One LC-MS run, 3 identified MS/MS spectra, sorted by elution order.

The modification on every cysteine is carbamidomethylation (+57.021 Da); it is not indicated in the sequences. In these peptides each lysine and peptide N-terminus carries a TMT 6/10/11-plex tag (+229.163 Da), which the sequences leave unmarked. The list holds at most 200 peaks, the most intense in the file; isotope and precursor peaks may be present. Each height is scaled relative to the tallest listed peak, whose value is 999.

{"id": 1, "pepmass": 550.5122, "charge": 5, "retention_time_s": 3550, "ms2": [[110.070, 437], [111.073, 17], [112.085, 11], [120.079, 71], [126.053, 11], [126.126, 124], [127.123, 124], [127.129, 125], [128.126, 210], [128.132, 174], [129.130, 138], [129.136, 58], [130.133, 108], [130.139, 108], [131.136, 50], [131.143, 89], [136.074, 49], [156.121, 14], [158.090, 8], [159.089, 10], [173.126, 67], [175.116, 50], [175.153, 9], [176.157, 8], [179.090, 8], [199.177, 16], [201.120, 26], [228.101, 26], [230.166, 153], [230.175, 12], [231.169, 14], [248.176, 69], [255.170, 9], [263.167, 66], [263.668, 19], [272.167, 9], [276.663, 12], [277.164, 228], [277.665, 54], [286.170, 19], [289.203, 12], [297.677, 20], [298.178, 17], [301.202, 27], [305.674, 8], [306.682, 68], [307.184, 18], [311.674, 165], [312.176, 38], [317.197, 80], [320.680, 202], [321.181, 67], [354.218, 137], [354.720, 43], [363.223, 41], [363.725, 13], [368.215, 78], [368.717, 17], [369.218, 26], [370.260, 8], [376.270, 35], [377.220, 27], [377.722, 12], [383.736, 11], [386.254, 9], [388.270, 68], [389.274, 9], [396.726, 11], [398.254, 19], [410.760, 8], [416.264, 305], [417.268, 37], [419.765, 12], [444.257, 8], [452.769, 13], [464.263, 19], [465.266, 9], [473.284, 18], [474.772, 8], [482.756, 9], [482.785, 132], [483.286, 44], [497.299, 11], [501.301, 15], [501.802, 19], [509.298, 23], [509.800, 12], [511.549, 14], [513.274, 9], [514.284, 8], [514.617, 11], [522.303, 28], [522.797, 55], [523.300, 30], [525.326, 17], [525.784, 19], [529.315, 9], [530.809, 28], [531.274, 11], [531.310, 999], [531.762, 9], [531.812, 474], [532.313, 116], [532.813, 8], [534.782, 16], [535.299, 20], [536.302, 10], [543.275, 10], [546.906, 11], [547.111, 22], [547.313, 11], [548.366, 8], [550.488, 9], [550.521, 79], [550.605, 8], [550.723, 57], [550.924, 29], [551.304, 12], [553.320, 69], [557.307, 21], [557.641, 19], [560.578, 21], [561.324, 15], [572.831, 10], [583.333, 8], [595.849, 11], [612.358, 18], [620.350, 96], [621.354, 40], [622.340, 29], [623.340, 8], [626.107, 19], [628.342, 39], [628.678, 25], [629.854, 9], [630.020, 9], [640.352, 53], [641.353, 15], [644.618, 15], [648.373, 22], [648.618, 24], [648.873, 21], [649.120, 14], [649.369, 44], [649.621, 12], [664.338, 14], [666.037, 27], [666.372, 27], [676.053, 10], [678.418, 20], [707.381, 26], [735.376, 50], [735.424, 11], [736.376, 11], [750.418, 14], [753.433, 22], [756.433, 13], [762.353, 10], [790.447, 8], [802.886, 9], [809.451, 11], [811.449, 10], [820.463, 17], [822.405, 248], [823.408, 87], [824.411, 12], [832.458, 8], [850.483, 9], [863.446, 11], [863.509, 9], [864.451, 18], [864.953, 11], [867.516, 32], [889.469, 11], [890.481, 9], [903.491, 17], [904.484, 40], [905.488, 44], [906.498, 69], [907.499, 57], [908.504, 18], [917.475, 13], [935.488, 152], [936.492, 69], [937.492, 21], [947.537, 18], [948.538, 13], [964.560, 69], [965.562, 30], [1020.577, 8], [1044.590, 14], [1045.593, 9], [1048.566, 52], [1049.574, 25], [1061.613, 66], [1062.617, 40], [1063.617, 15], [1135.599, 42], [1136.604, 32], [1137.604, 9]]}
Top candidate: SVHSLISDFKDPPTAKYR, probability 99%
Modifications: only the fixed ones
Precursor mass error: -12.1 ppm
Explained intensity: 70%
Measured neutral mass: 2747.525 Da
Annotated peaks: [(531.310, "y7^2"), (531.812, "y7^2 M+1"), (110.070, "Imm-H"), (416.264, "b2"), (277.164, "b3^2"), (128.126, "reporter"), (320.680, "b4^2"), (128.132, "reporter"), (311.674, "b4-H2O^2"), (230.166, "whole tag"), (129.130, "reporter"), (482.785, "y6^2"), (127.129, "reporter"), (126.126, "reporter"), (127.123, "reporter"), (532.313, "y7^2 M+2"), (130.139, "reporter"), (130.133, "reporter"), (620.350, "internal DFK"), (131.143, "reporter"), (317.197, "b1"), (368.215, "b5-H2O^2"), (120.079, "Imm-F"), (553.320, "b3"), (964.560, "y6"), (388.270, "a2"), (321.181, "b4^2 M+1"), (173.126, "internal SL-CO"), (1061.613, "y7"), (129.136, "reporter"), (522.797, "y7-NH3^2"), (277.665, "b3^2 M+1"), (640.352, "b4"), (735.376, "internal DFKD"), (131.136, "reporter"), (175.116, "y1"), (136.074, "Imm-Y"), (483.286, "y6^2 M+1"), (1062.617, "y7 M+1"), (621.354, "internal DFK M+1"), (628.342, "y12^3"), (312.176, "b4-H2O^2 M+1"), (417.268, "b2 M+1"), (867.516, "y5"), (523.300, "y7-NH3^2 M+1"), (965.562, "y6 M+1"), (622.340, "b4-H2O"), (522.303, "y7-H2O^2"), (666.372, "y13^3 M+1"), (377.220, "b5^2"), (666.037, "y13^3"), (201.120, "internal SL"), (707.381, "internal SDFK"), (628.678, "y12^3 M+1"), (753.433, "b5"), (547.111, "prec-H2O^5 M+1"), (525.784, "b8-H2O^2"), (398.254, "b2-H2O"), (612.358, "a4"), (473.284, "internal KD"), (947.537, "y6-NH3"), (111.073, "Imm-H M+1"), (525.326, "a3"), (368.717, "b5-H2O^2 M+1"), (1063.617, "y7 M+2"), (641.353, "b4 M+1"), (231.169, "whole tag M+1"), (1044.590, "y7-NH3"), (948.538, "y6-NH3 M+1"), (377.722, "b5^2 M+1"), (289.203, "a1"), (735.424, "b5-H2O"), (383.736, "y4^2"), (736.376, "internal DFKD M+1"), (112.085, "Imm-R-NH3"), (547.313, "prec-H2O^5 M+2"), (546.906, "prec-H2O^5"), (811.449, "y17^3"), (389.274, "a2 M+1"), (850.483, "y5-NH3"), (1045.593, "y7-NH3 M+1"), (623.340, "b4-H2O M+1"), (158.090, "y1-NH3"), (532.813, "y7^2 M+3")]

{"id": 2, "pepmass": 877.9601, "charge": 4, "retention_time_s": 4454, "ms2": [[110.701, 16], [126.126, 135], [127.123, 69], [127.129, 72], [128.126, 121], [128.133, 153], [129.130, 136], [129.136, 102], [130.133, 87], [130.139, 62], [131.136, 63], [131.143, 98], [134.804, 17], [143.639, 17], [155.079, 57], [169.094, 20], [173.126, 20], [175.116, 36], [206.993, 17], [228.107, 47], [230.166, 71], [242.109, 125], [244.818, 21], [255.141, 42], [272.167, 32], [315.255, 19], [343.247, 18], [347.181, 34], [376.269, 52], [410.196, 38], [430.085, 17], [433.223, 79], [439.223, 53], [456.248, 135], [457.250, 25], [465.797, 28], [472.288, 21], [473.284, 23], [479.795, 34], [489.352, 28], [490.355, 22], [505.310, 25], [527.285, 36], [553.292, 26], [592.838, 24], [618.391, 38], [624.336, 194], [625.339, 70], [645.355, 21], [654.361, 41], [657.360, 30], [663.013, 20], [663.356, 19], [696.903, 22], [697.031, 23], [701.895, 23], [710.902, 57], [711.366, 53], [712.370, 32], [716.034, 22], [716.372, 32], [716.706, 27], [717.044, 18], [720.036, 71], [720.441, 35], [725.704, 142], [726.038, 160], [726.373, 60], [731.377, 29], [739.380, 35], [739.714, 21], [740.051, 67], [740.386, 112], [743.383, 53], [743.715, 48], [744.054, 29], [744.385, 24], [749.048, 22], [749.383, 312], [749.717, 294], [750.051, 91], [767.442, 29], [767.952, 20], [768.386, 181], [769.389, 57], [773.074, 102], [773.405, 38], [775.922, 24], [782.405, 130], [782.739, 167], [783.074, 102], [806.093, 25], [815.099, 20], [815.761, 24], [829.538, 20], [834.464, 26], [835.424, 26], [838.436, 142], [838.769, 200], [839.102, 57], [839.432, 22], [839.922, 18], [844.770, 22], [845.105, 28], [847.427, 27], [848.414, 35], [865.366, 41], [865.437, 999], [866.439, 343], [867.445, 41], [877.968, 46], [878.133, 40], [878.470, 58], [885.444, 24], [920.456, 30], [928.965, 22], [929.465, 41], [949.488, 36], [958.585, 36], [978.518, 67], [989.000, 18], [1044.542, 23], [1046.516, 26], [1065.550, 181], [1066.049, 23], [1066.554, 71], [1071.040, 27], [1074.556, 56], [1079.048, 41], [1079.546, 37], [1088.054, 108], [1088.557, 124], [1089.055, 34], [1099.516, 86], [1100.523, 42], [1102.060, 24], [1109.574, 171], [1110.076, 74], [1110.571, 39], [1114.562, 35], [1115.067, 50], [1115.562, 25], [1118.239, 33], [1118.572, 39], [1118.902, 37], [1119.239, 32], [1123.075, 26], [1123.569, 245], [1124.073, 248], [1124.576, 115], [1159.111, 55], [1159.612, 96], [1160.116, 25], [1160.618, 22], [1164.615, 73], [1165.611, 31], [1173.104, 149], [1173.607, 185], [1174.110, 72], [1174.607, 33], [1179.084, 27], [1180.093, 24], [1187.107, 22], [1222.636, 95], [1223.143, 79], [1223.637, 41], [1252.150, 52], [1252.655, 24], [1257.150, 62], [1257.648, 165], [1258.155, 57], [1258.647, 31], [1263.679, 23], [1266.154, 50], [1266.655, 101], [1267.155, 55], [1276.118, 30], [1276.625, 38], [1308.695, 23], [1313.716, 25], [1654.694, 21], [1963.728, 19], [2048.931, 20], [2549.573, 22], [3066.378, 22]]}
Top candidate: LEKEPEEGMRESITSAVVSLPGSPAPSPR, probability 99%
Modifications: only the fixed ones
Precursor mass error: -15.3 ppm
Explained intensity: 71%
Measured neutral mass: 3507.811 Da
Annotated peaks: [(865.437, "y9"), (866.439, "y9 M+1"), (749.383, "b16^3"), (749.717, "b16^3 M+1"), (1124.073, "b16^2 M+1"), (1123.569, "b16^2"), (624.336, "y6"), (1173.607, "b17^2 M+1"), (768.386, "y8"), (1065.550, "y11"), (782.739, "b17^3 M+1"), (1257.648, "b19-NH3^2"), (726.038, "b15^3 M+1"), (128.133, "reporter"), (1173.104, "b17^2"), (725.704, "b15^3"), (129.130, "reporter"), (126.126, "reporter"), (456.248, "y4"), (782.405, "b17^3"), (242.109, "internal PGS"), (1088.557, "b15^2 M+1"), (128.126, "reporter"), (1124.576, "b16^2 M+2"), (1088.054, "b15^2"), (129.136, "reporter"), (783.074, "b17^3 M+2"), (1266.655, "b19^2 M+1"), (131.143, "reporter"), (1222.636, "b18^2"), (750.051, "b16^3 M+2"), (130.133, "reporter"), (433.223, "y9^2"), (1223.143, "b18^2 M+1"), (1164.615, "y12"), (127.129, "reporter"), (1174.110, "b17^2 M+2"), (1066.554, "y11 M+1"), (230.166, "whole tag"), (625.339, "y6 M+1"), (127.123, "reporter"), (978.518, "y10"), (131.136, "reporter"), (1257.150, "b19-H2O^2"), (130.139, "reporter"), (726.373, "b15^3 M+2"), (769.389, "y8 M+1"), (1258.155, "b19-NH3^2 M+1"), (155.079, "internal PG"), (1267.155, "b19^2 M+2"), (439.223, "y4-NH3"), (711.366, "y7"), (1115.067, "b16-H2O^2 M+1"), (1266.154, "b19^2"), (255.141, "y2-NH3"), (867.445, "y9 M+2"), (929.465, "b12-NH3^2 M+1"), (1079.048, "b15-H2O^2"), (1223.637, "b18^2 M+2"), (410.196, "internal PGSPA"), (1276.625, "y25^2 M+1"), (1079.546, "b15-H2O^2 M+1"), (175.116, "y1"), (527.285, "y5"), (958.585, "b4"), (1114.562, "b16-H2O^2"), (848.414, "y9-NH3"), (479.795, "b4^2"), (1089.055, "b15^2 M+2"), (347.181, "y7-H2O^2"), (1174.607, "b17^2 M+3"), (712.370, "y7 M+1"), (272.167, "y2"), (1165.611, "y12 M+1"), (1258.647, "b19-NH3^2 M+2"), (1276.118, "y25^2"), (657.360, "b7^2"), (847.427, "y9-H2O"), (553.292, "b10^3"), (1313.716, "b7"), (1115.562, "b16-H2O^2 M+2"), (457.250, "y4 M+1"), (885.444, "b11-NH3^2"), (592.838, "b6^2"), (1044.542, "b14^2"), (1263.679, "y13"), (928.965, "b12-NH3^2"), (472.288, "b2"), (829.538, "b3"), (663.013, "b13^3"), (169.094, "internal PA"), (315.255, "a1"), (343.247, "b1")]

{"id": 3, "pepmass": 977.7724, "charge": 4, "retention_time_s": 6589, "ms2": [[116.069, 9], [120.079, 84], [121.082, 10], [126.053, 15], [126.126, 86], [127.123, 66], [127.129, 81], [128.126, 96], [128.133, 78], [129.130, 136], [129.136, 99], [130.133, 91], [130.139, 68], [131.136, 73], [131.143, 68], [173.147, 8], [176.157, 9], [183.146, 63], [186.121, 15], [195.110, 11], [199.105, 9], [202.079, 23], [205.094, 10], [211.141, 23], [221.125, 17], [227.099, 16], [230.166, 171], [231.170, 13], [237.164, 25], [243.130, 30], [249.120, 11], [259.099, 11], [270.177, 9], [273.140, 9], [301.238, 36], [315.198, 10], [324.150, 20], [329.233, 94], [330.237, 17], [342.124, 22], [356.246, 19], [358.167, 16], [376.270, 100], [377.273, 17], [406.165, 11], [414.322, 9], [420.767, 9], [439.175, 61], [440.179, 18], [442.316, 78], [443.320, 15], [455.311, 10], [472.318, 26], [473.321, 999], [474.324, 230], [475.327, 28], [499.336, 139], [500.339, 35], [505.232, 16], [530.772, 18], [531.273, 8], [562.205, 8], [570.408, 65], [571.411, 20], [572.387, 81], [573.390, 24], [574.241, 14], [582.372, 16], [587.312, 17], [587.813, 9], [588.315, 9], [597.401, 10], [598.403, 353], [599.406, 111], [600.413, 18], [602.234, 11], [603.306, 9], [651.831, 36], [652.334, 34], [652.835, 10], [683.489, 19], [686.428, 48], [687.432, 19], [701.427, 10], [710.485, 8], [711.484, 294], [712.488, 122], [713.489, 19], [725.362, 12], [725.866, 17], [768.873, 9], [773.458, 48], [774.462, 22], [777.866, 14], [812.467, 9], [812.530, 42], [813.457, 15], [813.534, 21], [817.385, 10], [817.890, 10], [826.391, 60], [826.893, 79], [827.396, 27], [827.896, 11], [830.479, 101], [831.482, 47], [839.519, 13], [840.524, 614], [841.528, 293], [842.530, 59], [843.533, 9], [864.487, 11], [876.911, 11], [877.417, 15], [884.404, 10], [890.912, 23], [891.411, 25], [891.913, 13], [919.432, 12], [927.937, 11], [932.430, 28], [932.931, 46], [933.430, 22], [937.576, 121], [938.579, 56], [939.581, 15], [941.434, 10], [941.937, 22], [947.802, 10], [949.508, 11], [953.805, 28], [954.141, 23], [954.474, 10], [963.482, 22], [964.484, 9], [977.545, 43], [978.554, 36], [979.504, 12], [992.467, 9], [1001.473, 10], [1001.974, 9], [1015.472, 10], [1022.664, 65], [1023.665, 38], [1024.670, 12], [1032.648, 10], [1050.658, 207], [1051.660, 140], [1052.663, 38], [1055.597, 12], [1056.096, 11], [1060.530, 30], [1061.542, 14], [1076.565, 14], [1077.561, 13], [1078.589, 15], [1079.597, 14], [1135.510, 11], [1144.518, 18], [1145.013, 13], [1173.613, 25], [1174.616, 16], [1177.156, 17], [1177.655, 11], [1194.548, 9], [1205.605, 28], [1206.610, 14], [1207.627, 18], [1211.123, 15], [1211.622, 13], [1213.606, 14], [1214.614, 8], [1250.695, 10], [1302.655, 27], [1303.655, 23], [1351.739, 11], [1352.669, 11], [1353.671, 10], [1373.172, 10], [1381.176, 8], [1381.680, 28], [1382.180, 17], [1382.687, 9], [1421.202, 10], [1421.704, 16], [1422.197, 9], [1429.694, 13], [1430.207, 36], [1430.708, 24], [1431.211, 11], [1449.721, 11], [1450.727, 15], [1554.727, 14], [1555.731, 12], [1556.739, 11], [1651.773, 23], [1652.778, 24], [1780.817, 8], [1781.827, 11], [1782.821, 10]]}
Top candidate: VIGVLEPLPPEDYTKLEFSDETFGSNVPK, probability 99%
Modifications: only the fixed ones
Precursor mass error: -13.0 ppm
Explained intensity: 81%
Measured neutral mass: 3907.060 Da
Annotated peaks: [(473.321, "y2"), (840.524, "b6"), (598.403, "b4"), (711.484, "b5"), (841.528, "b6 M+1"), (474.324, "y2 M+1"), (1050.658, "b8"), (230.166, "whole tag"), (1051.660, "b8 M+1"), (499.336, "b3"), (129.130, "reporter"), (712.488, "b5 M+1"), (937.576, "b7"), (599.406, "b4 M+1"), (830.479, "y6"), (376.270, "y1"), (129.136, "reporter"), (128.126, "reporter"), (329.233, "b1"), (130.133, "reporter"), (126.126, "reporter"), (120.079, "Imm-F"), (127.129, "reporter"), (572.387, "y3"), (442.316, "b2"), (128.133, "reporter"), (131.136, "reporter"), (131.143, "reporter"), (130.139, "reporter"), (127.123, "reporter"), (1022.664, "a8"), (570.408, "a4"), (183.146, "internal PL-CO"), (439.175, "internal PPED"), (842.530, "b6 M+2"), (938.579, "b7 M+1"), (686.428, "y4"), (773.458, "y5"), (831.482, "y6 M+1"), (812.530, "a6"), (1052.663, "b8 M+2"), (1023.665, "a8 M+1"), (301.238, "a1"), (1430.207, "y21^2 M+1"), (500.339, "b3 M+1"), (243.130, "internal LE"), (475.327, "y2 M+2"), (237.164, "y2^2"), (573.390, "y3 M+1"), (1430.708, "y21^2 M+2"), (202.079, "internal SN"), (211.141, "internal PL"), (774.462, "y5 M+1"), (342.124, "internal PED"), (963.482, "internal PEDYTK"), (813.534, "a6 M+1"), (324.150, "internal PPE"), (571.411, "a4 M+1"), (683.489, "a5"), (687.432, "y4 M+1"), (713.489, "b5 M+2"), (1207.627, "y9"), (600.413, "b4 M+2"), (440.179, "internal PPED M+1"), (330.237, "b1 M+1"), (221.125, "internal TF-CO"), (377.273, "y1 M+1"), (1421.704, "y21-NH3^2 M+1"), (227.099, "internal EP"), (358.167, "internal GSNV"), (1078.589, "y8"), (939.581, "b7 M+2"), (443.320, "b2 M+1"), (813.457, "y6-NH3"), (1079.597, "y8 M+1"), (1429.694, "y21^2"), (231.170, "whole tag M+1"), (1024.670, "a8 M+2"), (1055.597, "b15^2"), (259.099, "internal GSN"), (195.110, "internal PP"), (1056.096, "b15^2 M+1"), (249.120, "internal TF"), (1431.211, "y21^2 M+3"), (406.165, "internal FGSN"), (602.234, "internal PPEDY"), (701.427, "internal TKLE"), (1421.202, "y21-NH3^2"), (205.094, "internal FG"), (455.311, "y2-H2O"), (1032.648, "b8-H2O"), (121.082, "Imm-F M+1"), (1422.197, "y21-NH3^2 M+2"), (270.177, "internal IGV"), (199.105, "internal EP-CO"), (414.322, "a2"), (843.533, "b6 M+3"), (812.467, "y6-H2O"), (964.484, "internal PEDYTK M+1"), (1381.176, "y20^2")]

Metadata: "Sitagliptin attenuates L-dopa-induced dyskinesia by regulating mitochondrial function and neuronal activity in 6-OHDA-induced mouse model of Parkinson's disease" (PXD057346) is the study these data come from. The specimen is from Mus musculus. Sample details: run type: fraction series; material: striatum; mixed conditions: vehicle + L-dopa and sitagliptin + L-dopa; fraction: fraction 03. Protease used: trypsin. Which instrument and fragmentation? Orbitrap Exploris 240 and HCD.